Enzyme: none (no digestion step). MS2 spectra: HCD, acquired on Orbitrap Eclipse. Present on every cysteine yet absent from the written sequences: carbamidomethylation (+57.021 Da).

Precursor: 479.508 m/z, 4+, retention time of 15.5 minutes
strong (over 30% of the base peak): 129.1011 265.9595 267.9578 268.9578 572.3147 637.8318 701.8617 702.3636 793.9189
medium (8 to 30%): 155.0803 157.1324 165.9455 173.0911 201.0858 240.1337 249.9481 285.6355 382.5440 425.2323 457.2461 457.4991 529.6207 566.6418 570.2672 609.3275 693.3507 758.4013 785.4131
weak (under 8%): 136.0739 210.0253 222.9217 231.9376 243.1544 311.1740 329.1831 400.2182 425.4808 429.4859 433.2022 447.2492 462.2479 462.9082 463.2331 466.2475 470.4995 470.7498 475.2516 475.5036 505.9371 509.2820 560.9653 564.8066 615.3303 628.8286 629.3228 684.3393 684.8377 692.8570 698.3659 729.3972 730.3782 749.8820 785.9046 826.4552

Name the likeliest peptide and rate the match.
AEKALQEYRKKHREE, 99%

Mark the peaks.
572.3147 -> y13^3, 793.9189 -> y12^2, 702.3636 -> y10^2 iso1, 701.8617 -> y10^2, 637.8318 -> y9^2, 173.0911 -> a2, 758.4013 -> y11^2, 693.3507 -> y10-NH3^2, 529.6207 -> y12^3, 570.2672 -> y4, 609.3275 -> b10^2, 785.4131 -> y12-NH3^2, 382.5440 -> y8^3, 201.0858 -> b2, 285.6355 -> y4^2, 475.5036 -> p-NH3^4 iso1, 615.3303 -> y14^3, 629.3228 -> y9-NH3^2, 628.8286 -> y9-H2O^2, 826.4552 -> y6, 433.2022 -> y3, 564.8066 -> y8-NH3^2, 698.3659 -> y5, 475.2516 -> p-NH3^4, 400.2182 -> b4, 505.9371 -> y11^3, 749.8820 -> y11-NH3^2, 329.1831 -> b3, 692.8570 -> y10-H2O^2, 311.1740 -> b3-H2O, 136.0739 -> imm(Y), 429.4859 -> y13^4